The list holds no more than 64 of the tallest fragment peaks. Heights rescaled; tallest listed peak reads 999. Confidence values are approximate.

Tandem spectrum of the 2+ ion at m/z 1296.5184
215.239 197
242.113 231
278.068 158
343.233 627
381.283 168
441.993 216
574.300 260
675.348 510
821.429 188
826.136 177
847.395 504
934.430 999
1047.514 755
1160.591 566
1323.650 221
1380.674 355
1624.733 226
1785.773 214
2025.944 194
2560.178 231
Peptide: AC(cam)TEGC(cam)EC(cam)DEGYLLSGDTC(cam)APVK
P(correct): 90%
Other possibilities: none close
Theoretical neutral mass: 2591.0284 Da
Bonds covered: 10 of 22
Organism: Sparus aurata
Neutral mass: 2591.022 Da
Residues whose order the peaks leave open: A1-C8, D9-E10, G16-D17, C19-A20, P21-K23
Assignments: 934.430: y9; 1047.514: y10; 343.233: y3; 1160.591: y11; 675.348: y6; 847.395: y8; 1380.674: y13; 574.300: y5; 1624.733: y15; 1323.650: y12

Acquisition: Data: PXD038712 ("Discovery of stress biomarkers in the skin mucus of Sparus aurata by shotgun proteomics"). Organism of origin: Sparus aurata. Sample conditions: material: skin mucus; treatment: hypoxia. Proteins were subjected to digestion with trypsin. Run on Q Exactive.